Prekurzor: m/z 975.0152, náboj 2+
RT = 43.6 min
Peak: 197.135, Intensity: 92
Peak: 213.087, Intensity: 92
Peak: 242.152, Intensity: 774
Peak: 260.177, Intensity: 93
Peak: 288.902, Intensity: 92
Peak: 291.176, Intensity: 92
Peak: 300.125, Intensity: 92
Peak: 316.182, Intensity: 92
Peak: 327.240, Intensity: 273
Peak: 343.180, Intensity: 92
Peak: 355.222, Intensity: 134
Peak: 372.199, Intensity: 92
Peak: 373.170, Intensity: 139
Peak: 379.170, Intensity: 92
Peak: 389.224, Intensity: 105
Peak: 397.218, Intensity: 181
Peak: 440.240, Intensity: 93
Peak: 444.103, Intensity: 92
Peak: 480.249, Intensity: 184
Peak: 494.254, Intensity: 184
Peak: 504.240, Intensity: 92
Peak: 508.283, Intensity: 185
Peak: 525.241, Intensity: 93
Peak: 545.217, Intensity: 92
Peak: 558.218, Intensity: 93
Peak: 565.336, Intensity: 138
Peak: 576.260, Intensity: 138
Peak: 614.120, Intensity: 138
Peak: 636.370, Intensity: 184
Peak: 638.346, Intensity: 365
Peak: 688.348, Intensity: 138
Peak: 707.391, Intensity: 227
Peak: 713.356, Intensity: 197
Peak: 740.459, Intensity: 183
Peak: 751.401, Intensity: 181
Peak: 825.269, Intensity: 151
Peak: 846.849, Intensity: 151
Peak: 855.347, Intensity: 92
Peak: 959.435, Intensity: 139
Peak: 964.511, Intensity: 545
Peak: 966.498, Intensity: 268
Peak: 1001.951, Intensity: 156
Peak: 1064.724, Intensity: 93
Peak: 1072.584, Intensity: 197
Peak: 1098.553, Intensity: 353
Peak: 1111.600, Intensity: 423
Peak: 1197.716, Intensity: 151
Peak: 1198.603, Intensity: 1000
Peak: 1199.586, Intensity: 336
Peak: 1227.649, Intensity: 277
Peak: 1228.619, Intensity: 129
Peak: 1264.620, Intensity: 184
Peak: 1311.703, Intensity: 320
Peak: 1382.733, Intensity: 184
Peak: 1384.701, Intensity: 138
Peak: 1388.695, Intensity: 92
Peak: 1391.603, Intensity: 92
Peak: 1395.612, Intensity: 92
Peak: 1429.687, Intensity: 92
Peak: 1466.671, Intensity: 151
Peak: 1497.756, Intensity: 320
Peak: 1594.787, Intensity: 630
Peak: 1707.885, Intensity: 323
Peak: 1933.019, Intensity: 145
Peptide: AAVLPDAISFEQAAASFLK (99%)
Calculated monoisotopic mass: 1948.0306 Da
Mass error: -7.6 ppm
Backbone bonds with an ion: 11 of 18
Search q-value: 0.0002
Measured neutral mass: 1948.016 Da
Residues the ladder does not order: A1-V3, E11-Q12, A15-K19
Assignments: {"213.09": "internal PD", "242.15": "b3", "327.24": "a4", "355.22": "b4", "565.34": "y5", "636.37": "y6", "638.35": "b7", "707.39": "y7", "964.51": "y9", "966.50": "precursor-NH3^2", "1111.60": "y10", "1198.60": "y11", "1311.70": "y12", "1382.73": "y13", "1384.70": "b14", "1497.76": "y14", "1594.79": "y15", "1707.89": "y16"}

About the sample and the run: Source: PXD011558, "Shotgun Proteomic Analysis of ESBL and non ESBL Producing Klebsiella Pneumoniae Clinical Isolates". The sample was sourced from Klebsiella pneumoniae subsp. pneumoniae KP5-1. Shotgun proteomics of clinical Klebsiella pneumoniae isolates, comparing isolates that produce extended-spectrum beta-lactamase (ESBL) with non-producers. Protein digestion was performed with trypsin. MS used: TripleTOF 5600.